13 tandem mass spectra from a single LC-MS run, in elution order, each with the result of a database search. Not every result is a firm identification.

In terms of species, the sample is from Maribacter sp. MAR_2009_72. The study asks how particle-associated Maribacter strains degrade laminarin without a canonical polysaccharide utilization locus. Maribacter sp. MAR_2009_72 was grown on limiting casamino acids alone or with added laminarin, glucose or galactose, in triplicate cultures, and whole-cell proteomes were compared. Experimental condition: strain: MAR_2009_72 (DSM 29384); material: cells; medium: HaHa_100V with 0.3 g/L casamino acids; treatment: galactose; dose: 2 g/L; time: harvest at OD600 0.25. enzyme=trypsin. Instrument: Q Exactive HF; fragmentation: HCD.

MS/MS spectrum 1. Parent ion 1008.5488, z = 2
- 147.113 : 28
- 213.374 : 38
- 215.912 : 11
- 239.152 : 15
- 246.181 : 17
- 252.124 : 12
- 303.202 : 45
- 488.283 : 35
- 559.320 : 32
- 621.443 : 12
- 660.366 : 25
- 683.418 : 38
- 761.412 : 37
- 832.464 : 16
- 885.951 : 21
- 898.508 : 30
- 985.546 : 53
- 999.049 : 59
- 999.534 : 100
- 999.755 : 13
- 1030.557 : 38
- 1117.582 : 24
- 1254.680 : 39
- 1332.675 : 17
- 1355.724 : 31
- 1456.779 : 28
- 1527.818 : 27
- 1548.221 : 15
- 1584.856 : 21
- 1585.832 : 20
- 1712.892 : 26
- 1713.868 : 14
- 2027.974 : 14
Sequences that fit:
1. VRVNTISQSPTATTAGQGVK as its M+1 isotope: very high, 99%
Mods: none; Calculated monoisotopic mass: 2014.0807 Da; From protein: Enoyl-[acyl-carrier-protein] reductase [NADH] (SAMN05192540_3339, A0A1H4T2U1)
Explained peaks: 147.113 [y1], 239.152 [b2-NH3], 246.181 [y2], 303.202 [y3], 488.283 [y5], 559.320 [y6], 660.366 [y7], 683.418 [b6], 761.412 [y8], 832.464 [y9], 898.508 [b8], 985.546 [b9], 999.049 [precursor-H2O++], 999.534 [precursor-NH3++], 1030.557 [y11], 1117.582 [y12], 1254.680 [b12], 1332.675 [y14], 1355.724 [b13], 1456.779 [b14], 1527.818 [b15], 1584.856 [b16], 1712.892 [b17]

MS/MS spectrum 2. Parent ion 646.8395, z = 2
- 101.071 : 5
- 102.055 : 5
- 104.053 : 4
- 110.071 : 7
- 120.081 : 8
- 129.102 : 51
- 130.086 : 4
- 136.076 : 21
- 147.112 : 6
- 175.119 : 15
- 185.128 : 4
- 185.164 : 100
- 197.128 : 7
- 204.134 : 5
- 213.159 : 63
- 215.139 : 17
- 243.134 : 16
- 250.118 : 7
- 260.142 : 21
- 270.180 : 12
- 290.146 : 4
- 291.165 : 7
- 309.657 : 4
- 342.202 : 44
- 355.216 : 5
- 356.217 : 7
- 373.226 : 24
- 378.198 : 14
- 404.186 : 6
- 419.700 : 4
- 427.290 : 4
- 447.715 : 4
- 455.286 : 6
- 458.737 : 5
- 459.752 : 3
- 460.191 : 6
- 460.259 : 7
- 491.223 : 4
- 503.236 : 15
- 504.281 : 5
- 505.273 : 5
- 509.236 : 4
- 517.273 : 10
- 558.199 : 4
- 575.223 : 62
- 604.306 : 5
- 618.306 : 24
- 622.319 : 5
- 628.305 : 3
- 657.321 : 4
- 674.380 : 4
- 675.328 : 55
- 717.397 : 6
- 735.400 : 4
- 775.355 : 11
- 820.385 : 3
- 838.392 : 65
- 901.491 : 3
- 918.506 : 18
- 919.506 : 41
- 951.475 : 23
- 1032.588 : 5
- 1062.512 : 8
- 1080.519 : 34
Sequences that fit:
1. VIEIYGPE(me)SSGK: high, 90%
Mods: methylation on E8; Calculated monoisotopic mass: 1291.6660 Da; Error: -1.2 ppm
Explained peaks: 102.055 [immonium E], 129.102 [y1-H2O], 130.086 [y1-NH3], 136.076 [immonium Y], 147.112 [y1], 185.164 [a2], 204.134 [y2], 213.159 [b2], 215.139 [internal-IE-CO], 243.134 [internal-IE], 291.165 [y3], 309.657 [y6++], 342.202 [b3], 356.217 [internal-IEI], 378.198 [y4], 419.700 [y8++], 427.290 [a4], 455.286 [b4], 618.306 [y6], 657.321 [y7-H2O], 675.328 [y7], 820.385 [y8-H2O], 838.392 [y8], 951.475 [y9], 1062.512 [y10-H2O], 1080.519 [y10]

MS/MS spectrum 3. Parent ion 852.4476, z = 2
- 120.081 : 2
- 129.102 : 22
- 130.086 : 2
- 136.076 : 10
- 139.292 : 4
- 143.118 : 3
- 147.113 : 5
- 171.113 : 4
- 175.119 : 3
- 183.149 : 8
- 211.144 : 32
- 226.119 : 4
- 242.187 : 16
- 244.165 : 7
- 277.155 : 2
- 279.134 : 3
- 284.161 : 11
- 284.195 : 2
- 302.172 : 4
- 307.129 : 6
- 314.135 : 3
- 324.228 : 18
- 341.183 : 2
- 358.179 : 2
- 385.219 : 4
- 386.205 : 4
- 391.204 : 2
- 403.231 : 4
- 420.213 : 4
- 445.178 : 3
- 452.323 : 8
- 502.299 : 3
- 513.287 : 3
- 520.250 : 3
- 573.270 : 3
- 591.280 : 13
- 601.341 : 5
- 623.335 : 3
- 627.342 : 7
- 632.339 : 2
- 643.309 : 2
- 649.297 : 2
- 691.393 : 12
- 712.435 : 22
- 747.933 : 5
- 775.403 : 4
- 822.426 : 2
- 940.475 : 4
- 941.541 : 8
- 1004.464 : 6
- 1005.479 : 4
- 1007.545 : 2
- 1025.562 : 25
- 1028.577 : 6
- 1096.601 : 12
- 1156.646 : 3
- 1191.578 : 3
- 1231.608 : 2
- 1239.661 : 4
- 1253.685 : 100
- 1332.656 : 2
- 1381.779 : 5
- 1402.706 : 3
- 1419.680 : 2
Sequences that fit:
1. GIISTNINDSSPLM(ox)PK as its M+1 isotope: high, 90%
Mods: oxidation on M14; Calculated monoisotopic mass: 1701.8607 Da
Explained peaks: 129.102 [y1-H2O], 130.086 [y1-NH3], 143.118 [a2], 147.113 [y1], 171.113 [b2], 244.165 [y2], 284.195 [b3], 391.204 [y3], 601.341 [y5], 775.403 [y7], 940.475 [y9-CH4SO], 1004.464 [y9], 1231.608 [y11], 1332.656 [y12], 1419.680 [y13]

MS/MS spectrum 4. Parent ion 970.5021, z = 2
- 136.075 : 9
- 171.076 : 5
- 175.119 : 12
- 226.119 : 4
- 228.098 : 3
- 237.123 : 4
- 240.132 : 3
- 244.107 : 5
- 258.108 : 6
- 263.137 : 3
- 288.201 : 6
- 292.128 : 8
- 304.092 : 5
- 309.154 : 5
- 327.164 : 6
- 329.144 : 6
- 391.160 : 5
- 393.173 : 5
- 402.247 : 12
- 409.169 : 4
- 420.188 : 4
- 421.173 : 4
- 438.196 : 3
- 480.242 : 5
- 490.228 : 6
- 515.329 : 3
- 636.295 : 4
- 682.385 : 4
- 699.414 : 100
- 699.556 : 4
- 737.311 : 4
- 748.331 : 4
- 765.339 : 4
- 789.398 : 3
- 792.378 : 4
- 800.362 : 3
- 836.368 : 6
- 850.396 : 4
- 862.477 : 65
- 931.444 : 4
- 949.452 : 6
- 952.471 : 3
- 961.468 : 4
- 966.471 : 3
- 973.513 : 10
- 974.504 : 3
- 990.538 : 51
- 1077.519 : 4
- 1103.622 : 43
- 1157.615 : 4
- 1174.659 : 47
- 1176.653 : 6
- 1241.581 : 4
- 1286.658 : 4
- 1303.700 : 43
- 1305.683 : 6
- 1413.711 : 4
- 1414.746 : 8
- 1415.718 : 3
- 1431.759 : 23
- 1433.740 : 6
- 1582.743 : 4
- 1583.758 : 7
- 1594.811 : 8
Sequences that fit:
1. VGSTYQEALQYPSLNIR as its M+1 isotope: very high, 99%
Mods: none; Calculated monoisotopic mass: 1937.9847 Da
Explained peaks: 136.075 [immonium Y], 175.119 [y1], 226.119 [b3-H2O], 258.108 [internal-QE], 288.201 [y2], 292.128 [internal-YQ], 327.164 [b4-H2O], 329.144 [internal-QEA], 393.173 [internal-TYQ], 402.247 [y3], 409.169 [internal-GSTY], 421.173 [internal-YQE], 490.228 [b5-H2O], 515.329 [y4], 636.295 [b6], 682.385 [y6-NH3], 699.414 [y6], 765.339 [b7], 789.398 [y13-NH3++], 836.368 [b8], 862.477 [y7], 931.444 [b9-H2O], 949.452 [b9], 973.513 [y8-NH3], 990.538 [y8], 1077.519 [b10], 1103.622 [y9], 1157.615 [y10-NH3], 1174.659 [y10], 1286.658 [y11-NH3], 1303.700 [y11], 1414.746 [y12-NH3], 1431.759 [y12], 1594.811 [y13]

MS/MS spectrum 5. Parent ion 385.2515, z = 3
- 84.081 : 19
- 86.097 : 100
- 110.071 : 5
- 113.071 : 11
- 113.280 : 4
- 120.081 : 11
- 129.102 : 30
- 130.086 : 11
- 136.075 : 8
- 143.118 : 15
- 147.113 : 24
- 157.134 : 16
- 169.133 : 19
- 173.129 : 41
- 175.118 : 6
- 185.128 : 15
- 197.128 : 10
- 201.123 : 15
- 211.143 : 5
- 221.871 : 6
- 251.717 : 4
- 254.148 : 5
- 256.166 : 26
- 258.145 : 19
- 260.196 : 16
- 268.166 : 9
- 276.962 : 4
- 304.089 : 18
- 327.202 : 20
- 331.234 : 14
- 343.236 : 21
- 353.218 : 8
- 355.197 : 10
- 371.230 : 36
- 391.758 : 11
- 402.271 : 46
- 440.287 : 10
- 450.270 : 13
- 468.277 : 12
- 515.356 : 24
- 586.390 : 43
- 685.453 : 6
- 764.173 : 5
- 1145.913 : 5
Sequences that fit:
1. TVGLPVAIAALK as its M+1 isotope: very high, 99%
Mods: none; Calculated monoisotopic mass: 1151.7278 Da; From protein: Saccharopine dehydrogenase (CJ263_09990, A0A223V547)
Explained peaks: 84.081 [immonium K-NH3], 86.097 [immonium L/I], 129.102 [y1-H2O], 130.086 [y1-NH3], 147.113 [y1], 157.134 [internal-AI-CO], 169.133 [internal-PV-CO], 173.129 [a2], 185.128 [internal-AI], 197.128 [internal-PV], 201.123 [b2], 211.143 [internal-LP], 256.166 [internal-AIA], 258.145 [b3], 260.196 [y2], 268.166 [internal-GLP], 327.202 [internal-AIAA], 331.234 [y3], 343.236 [y7++], 353.218 [b4-H2O], 371.230 [b4], 391.758 [y8++], 402.271 [y4], 440.287 [a5], 450.270 [b5-H2O], 468.277 [b5], 515.356 [y5], 586.390 [y6], 685.453 [y7]

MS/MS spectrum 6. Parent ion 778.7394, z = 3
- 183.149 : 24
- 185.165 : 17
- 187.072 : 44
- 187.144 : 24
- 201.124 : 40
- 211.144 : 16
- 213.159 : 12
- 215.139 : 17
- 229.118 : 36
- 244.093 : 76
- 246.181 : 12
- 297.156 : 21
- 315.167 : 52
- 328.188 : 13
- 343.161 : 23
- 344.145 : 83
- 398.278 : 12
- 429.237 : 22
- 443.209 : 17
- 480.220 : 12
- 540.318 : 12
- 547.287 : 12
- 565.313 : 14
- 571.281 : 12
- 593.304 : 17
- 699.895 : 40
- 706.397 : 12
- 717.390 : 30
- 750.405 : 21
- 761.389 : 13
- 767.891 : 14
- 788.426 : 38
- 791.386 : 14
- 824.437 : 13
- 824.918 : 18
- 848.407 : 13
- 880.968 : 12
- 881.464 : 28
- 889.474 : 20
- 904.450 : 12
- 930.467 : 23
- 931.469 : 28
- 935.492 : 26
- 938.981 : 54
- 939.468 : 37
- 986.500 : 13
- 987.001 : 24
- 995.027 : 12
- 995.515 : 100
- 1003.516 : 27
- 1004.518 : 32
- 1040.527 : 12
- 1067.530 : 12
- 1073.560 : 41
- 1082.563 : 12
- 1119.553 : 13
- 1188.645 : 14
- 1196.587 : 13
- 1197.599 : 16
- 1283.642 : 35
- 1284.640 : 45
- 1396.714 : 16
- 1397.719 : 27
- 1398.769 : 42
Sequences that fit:
1. GEGVLDINHISN(deam)FFAGIREDK as its M+2 isotope: moderate, 70%
2. GEGVLDIN(deam)HISNFFAGIREDK as its M+2 isotope: very low, 15%
3. something else: very low, 15%
Explained peaks for the leading candidate: 185.165 [internal-VL-CO], 187.072 [b2], 201.124 [internal-IS], 213.159 [internal-VL], 229.118 [internal-LD], 244.093 [b3], 315.167 [a4], 328.188 [internal-VLD], 343.161 [b4], 480.220 [internal-DINH], 547.287 [y4], 571.281 [b6], 717.390 [y6], 767.891 [y13++], 788.426 [y7], 824.918 [y14++], 881.464 [y15++], 930.467 [y16-NH3++], 935.492 [y8], 938.981 [y16++], 986.500 [y17-H2O++], 987.001 [y17-NH3++], 995.515 [y17++], 1073.560 [y19++], 1082.563 [y9], 1197.599 [y10], 1284.640 [y11], 1397.719 [y12]

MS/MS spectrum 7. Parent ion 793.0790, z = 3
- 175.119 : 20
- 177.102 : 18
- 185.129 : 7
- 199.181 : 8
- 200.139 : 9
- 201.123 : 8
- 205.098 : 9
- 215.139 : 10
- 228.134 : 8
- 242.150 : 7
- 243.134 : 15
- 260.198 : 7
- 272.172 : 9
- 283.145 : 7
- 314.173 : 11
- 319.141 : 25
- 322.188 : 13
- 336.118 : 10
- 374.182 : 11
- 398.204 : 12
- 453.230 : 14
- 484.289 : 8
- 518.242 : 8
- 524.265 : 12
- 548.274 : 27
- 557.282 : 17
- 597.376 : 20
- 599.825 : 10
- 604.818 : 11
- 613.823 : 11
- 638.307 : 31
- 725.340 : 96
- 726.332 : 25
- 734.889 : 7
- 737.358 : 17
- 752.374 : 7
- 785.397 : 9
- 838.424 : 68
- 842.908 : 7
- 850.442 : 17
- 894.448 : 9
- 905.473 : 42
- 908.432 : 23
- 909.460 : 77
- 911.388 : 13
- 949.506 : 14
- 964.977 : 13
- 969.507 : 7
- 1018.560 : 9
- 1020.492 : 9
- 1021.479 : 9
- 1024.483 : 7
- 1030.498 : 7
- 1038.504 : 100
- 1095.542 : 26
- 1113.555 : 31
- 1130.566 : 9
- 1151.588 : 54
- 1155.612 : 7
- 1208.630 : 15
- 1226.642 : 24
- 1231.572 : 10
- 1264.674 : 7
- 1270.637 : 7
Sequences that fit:
1. AK(me)QAAIEQDGSIIEALSNAMFR: low, 45%
2. AKQAAIE(me)QDGSIIEALSNAMFR: very low, 20%
3. something else: very low, 35%
The fragments leave the site open.
Explained peaks for the leading candidate: 175.119 [y1], 185.129 [internal-AI], 201.123 [internal-SI], 215.139 [internal-IE-CO], 243.134 [internal-IE], 314.173 [internal-AIE], 322.188 [y2], 453.230 [y3], 484.289 [b5], 524.265 [y4], 548.274 [b11-H2O++], 557.282 [b11++], 597.376 [b6], 604.818 [b12-H2O++], 613.823 [b12++], 638.307 [y5], 725.340 [y6], 734.889 [b14++], 838.424 [y7], 909.460 [y8], 969.507 [b9], 1020.492 [y9-H2O], 1021.479 [y9-NH3], 1038.504 [y9], 1095.542 [b11-H2O], 1113.555 [b11], 1151.588 [y10], 1208.630 [b12-H2O], 1226.642 [b12], 1264.674 [y11]

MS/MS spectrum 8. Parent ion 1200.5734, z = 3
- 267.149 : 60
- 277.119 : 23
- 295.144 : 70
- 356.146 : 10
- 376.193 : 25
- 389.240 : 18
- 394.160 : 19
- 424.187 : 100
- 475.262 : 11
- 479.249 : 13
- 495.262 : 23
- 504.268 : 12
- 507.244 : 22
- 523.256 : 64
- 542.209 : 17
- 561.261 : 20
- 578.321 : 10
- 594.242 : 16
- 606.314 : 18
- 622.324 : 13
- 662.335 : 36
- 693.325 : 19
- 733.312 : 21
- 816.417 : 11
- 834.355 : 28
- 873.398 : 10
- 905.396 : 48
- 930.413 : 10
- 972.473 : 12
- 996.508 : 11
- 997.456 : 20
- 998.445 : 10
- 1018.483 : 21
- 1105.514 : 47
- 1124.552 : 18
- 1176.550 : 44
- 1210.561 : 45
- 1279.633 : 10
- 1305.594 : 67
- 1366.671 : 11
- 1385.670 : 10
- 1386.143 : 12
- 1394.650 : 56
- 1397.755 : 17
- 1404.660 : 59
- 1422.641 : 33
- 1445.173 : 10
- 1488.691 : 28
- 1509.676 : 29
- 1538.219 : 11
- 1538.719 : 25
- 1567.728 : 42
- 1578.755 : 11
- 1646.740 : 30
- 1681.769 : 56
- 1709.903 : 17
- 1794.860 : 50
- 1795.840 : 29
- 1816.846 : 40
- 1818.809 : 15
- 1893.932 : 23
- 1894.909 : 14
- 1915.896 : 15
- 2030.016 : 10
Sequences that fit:
1. FFEVVSTPEEADFALVGIHSPDGGVGYDSADLEK as its M+2 isotope: high, 90%
Mods: none; Calculated monoisotopic mass: 3596.6835 Da
Explained peaks: 267.149 [a2], 277.119 [internal-FE], 295.144 [b2], 356.146 [internal-PEE], 389.240 [y3], 424.187 [b3], 495.262 [a4], 504.268 [y4], 523.256 [b4], 542.209 [internal-PEEAD], 622.324 [b5], 662.335 [y6], 997.456 [y9], 1018.483 [b9-H2O], 1210.561 [y12], 1386.143 [y27-NH3++], 1394.650 [y27++], 1422.641 [y14], 1445.173 [y28++], 1488.691 [y29++], 1509.676 [y15], 1538.219 [y30++], 1538.719 [b30-H2O++], 1578.755 [y31-H2O++], 1646.740 [y16], 1816.846 [y18], 1915.896 [y19]

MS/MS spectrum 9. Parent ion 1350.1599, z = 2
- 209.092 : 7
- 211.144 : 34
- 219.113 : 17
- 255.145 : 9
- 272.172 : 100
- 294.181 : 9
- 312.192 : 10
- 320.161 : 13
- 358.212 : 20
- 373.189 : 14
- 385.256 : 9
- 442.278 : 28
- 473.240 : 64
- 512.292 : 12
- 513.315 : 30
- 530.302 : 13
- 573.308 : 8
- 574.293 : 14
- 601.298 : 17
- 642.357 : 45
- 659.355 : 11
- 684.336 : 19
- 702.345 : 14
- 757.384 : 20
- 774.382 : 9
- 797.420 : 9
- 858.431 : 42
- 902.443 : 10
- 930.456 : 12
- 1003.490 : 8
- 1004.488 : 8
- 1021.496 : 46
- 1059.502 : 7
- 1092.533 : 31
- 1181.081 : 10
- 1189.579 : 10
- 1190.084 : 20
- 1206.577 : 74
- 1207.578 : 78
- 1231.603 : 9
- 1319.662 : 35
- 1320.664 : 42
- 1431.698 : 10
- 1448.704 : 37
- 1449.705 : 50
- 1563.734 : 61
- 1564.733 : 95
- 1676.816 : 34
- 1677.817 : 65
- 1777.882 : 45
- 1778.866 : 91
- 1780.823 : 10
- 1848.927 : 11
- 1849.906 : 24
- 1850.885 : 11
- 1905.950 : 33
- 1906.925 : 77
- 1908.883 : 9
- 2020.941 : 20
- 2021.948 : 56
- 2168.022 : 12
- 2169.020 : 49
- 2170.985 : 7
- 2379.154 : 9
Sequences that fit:
1. FATPIFDGATLDEINAYTDEAGIPR as its M+2 isotope: very high, 99%
Mods: none; Calculated monoisotopic mass: 2696.2970 Da
Explained peaks: 211.144 [internal-PI], 219.113 [b2], 255.145 [y2-NH3], 272.172 [y2], 294.181 [internal-TPI-H2O], 312.192 [internal-TPI], 320.161 [b3], 358.212 [internal-PIF], 385.256 [y3], 442.278 [y4], 473.240 [internal-PIFD], 512.292 [b5-H2O], 513.315 [y5], 530.302 [b5], 601.298 [internal-PIFDGA], 642.357 [y6], 659.355 [b6-H2O], 757.384 [y7], 774.382 [b7-H2O], 858.431 [y8], 902.443 [b9-H2O], 1003.490 [b10-H2O], 1004.488 [b10-H2O 13C], 1021.496 [b10], 1092.533 [y10], 1189.579 [y22++], 1190.084 [y22++ 13C], 1206.577 [y11], 1207.578 [y11 13C], 1231.603 [b12-H2O], 1319.662 [y12], 1320.664 [y12 13C], 1448.704 [y13], 1449.705 [y13 13C], 1563.734 [y14], 1564.733 [y14 13C], 1676.816 [b16], 1677.817 [b16 13C], 2020.941 [y19], 2021.948 [y19 13C], 2168.022 [y20], 2169.020 [y20 13C]

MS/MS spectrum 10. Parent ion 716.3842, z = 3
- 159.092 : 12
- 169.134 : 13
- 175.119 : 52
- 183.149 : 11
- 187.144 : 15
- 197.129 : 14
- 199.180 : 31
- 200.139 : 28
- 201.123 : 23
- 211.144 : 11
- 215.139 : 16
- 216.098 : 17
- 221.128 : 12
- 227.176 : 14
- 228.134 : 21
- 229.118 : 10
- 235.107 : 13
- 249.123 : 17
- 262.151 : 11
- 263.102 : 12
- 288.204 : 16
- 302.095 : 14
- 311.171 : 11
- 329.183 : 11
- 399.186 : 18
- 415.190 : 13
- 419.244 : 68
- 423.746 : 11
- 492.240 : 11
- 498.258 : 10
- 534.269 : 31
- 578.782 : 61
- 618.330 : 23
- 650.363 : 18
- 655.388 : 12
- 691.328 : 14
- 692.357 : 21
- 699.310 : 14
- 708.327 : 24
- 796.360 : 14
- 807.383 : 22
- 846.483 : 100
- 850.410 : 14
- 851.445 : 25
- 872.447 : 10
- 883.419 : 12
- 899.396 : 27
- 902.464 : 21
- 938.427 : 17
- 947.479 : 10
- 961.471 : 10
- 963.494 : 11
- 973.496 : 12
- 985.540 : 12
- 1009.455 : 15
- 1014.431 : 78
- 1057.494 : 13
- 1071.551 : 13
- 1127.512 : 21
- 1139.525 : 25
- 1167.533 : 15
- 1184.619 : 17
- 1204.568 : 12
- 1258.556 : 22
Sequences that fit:
1. ADDLYLIPTAEVPVTNIFR: high, 85%
2. something else: very low, 15%
Mods: none; Calculated monoisotopic mass: 2146.1310 Da; Error: -0.1 ppm
Explained peaks: 175.119 [y1], 302.095 [b3], 423.746 [y7++], 650.363 [y5], 691.328 [b6], 846.483 [y7]

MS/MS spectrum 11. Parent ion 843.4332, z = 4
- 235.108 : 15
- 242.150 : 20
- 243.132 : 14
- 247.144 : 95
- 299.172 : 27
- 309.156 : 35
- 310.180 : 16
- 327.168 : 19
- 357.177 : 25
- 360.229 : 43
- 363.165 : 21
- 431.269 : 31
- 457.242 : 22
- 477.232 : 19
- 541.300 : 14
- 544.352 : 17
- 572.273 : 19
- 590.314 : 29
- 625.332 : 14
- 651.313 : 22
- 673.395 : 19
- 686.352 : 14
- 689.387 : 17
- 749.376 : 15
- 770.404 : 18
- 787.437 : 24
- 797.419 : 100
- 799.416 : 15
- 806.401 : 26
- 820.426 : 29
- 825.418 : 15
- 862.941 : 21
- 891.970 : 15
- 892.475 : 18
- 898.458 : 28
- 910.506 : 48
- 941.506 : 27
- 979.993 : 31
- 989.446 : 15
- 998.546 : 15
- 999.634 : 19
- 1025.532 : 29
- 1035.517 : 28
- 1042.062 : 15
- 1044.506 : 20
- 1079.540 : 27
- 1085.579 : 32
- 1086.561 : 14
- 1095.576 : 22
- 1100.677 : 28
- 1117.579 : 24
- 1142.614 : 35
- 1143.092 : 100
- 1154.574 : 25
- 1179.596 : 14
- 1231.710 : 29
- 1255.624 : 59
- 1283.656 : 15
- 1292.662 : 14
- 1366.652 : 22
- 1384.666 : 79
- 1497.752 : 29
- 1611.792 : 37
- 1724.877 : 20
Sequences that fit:
1. FVLALENPQTVAQYALNIETEDLPKDFYK as its M+1 isotope: moderate, 70%
2. FVLALENPQ(deam)TVAQYALNIETEDLPKDFYK: very low, 20%
The extra dalton could be deamidation or an isotope peak.
Explained peaks for the leading candidate: 235.108 [internal-YA], 247.144 [b2], 299.172 [internal-VAQ], 309.156 [internal-PQT-H2O], 310.180 [y2], 327.168 [internal-PQT], 357.177 [internal-LEN], 360.229 [b3], 363.165 [internal-AQY], 431.269 [b4], 457.242 [y3], 544.352 [b5], 572.273 [y4], 625.332 [internal-PQTVAQ], 651.313 [internal-PKDFY], 673.395 [b6], 749.376 [y12++], 770.404 [b7-NH3], 787.437 [b7], 797.419 [y6], 806.401 [y13++], 862.941 [y14++], 898.458 [y15++], 910.506 [y7], 979.993 [y16++], 1025.532 [y8], 1035.517 [y17-NH3++], 1079.540 [y18++], 1095.576 [b10-H2O], 1154.574 [y9], 1179.596 [y20++], 1255.624 [y10], 1366.652 [y11-H2O], 1384.666 [y11], 1497.752 [y12], 1611.792 [y13], 1724.877 [y14]

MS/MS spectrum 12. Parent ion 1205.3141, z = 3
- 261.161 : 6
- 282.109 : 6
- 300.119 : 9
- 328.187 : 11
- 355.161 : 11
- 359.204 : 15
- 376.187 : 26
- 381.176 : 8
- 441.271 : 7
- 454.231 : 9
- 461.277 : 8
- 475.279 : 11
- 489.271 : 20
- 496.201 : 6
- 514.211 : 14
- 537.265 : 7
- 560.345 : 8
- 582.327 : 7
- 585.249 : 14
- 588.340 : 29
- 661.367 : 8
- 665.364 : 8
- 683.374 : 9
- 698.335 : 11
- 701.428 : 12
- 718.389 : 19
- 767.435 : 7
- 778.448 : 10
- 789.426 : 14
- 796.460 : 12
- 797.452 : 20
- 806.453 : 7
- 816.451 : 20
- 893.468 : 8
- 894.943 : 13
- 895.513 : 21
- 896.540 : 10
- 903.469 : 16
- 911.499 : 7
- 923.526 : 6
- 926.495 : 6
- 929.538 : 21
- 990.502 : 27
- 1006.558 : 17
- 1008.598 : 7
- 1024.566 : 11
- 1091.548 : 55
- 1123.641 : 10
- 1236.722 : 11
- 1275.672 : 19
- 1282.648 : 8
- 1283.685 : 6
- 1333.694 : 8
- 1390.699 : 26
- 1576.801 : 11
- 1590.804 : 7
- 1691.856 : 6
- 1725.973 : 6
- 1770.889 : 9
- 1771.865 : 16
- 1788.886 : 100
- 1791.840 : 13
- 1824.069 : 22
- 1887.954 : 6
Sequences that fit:
1. FIDLVLDIKPEQVTLVPDSVDAITSNAGWNTIK as its M+2 isotope: very high, 98%
Mods: none; Calculated monoisotopic mass: 3610.9134 Da
Explained peaks: 261.161 [b2], 282.109 [internal-PDS-H2O], 300.119 [internal-PDS], 328.187 [internal-DLV], 355.161 [internal-PEQ], 376.187 [b3], 441.271 [internal-IDLV], 454.231 [internal-PEQV], 461.277 [a4], 489.271 [b4], 560.345 [a5], 585.249 [internal-PDSVDA], 588.340 [b5], 661.367 [y5], 701.428 [b6], 718.389 [y6], 789.426 [y7], 797.452 [b14-H2O++], 806.453 [b14++], 816.451 [b7], 894.943 [y17++], 903.469 [y8], 929.538 [b8], 990.502 [y9], 1091.548 [y10], 1275.672 [y12], 1333.694 [y25-NH3++], 1390.699 [y13], 1576.801 [y15], 1771.865 [y17-NH3], 1788.886 [y17], 1824.069 [b16], 1887.954 [y18]

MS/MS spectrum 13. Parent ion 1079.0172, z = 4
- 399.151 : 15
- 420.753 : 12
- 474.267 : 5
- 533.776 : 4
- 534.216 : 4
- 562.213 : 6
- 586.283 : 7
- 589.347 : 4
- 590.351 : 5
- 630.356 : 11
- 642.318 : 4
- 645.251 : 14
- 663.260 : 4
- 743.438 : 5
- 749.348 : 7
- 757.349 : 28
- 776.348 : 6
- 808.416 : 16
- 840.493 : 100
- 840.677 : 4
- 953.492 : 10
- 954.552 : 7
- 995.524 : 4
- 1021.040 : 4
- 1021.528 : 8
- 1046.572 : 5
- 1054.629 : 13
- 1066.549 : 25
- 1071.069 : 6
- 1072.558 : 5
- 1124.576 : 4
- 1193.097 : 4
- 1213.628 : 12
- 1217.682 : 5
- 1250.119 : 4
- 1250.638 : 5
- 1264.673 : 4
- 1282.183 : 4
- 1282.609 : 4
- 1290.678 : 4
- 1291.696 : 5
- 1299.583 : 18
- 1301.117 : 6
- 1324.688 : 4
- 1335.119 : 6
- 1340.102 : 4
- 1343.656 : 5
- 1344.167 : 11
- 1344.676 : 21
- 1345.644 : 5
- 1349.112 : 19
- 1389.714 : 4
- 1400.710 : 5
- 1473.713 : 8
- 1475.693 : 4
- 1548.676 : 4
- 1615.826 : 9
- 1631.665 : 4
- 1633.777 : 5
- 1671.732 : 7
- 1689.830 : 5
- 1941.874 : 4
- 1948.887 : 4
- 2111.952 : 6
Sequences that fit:
1. AAIRDDDPVIFMESEQMYGDKGEVPEGDYTIPLGVADIR as its M+1 isotope: high, 90%
Mods: none; Calculated monoisotopic mass: 4311.0352 Da; From protein: Pyruvate dehydrogenase E1 component beta subunit (SAMN05192540_0425, A0A1H4JLF1)
Explained peaks: 399.151 [internal-PEGD], 420.753 [y8++], 474.267 [y4], 533.776 [b10++], 562.213 [internal-PEGDY], 630.356 [y6], 642.318 [b6], 663.260 [internal-PEGDYT], 743.438 [y7], 757.349 [b7], 808.416 [y15++], 840.493 [y8], 1054.629 [y10], 1066.549 [b10], 1072.558 [y20++], 1213.628 [b11], 1217.682 [y11], 1299.583 [b23++], 1340.102 [b24-H2O++], 1344.676 [b12], 1349.112 [b24++], 1389.714 [y13], 1473.713 [b13], 1475.693 [y27-H2O++], 1615.826 [y15], 1671.732 [b30-NH3++], 1941.874 [y35-H2O++], 1948.887 [b17], 2111.952 [b18]